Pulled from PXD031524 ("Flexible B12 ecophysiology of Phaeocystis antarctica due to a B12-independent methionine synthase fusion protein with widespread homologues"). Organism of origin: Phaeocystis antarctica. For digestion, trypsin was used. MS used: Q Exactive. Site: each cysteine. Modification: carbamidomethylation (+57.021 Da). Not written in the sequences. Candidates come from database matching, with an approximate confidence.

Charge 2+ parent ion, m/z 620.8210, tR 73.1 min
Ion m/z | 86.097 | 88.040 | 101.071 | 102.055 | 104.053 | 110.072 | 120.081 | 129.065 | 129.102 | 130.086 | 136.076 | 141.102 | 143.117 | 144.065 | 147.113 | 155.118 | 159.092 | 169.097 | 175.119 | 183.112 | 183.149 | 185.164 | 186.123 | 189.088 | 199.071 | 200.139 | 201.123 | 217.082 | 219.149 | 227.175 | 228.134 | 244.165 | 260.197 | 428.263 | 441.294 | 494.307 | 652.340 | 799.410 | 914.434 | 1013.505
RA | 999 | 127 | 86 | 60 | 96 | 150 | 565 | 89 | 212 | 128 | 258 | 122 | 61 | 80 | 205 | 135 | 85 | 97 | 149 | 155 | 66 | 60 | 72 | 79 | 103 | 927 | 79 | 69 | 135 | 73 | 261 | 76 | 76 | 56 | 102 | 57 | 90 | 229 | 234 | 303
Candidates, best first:
* NIVDFYNLSR	confident
Mods: none; Error: +2.1 ppm; Cleavages seen: 5 of 9; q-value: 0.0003; Source protein: H(+)-transporting two-sector ATPase (PANT1444_LOCUS12218, A0A7S0HS40); Residues: 528-537; Observed mass: 1239.627 Da; Order not fixed by the main ion series: N1-I2, Y6-S9
Labelled peaks: L/I immonium (86.097) | D immonium (88.040) | F immonium (120.081) | Y immonium (136.076) | y1 (175.119) | LS-18 internal (183.112) | a2 (200.139) | LS internal (201.123) | b2 (228.134) | y5 (652.340) | y6 (799.410) | y7 (914.434) | y8 (1013.505)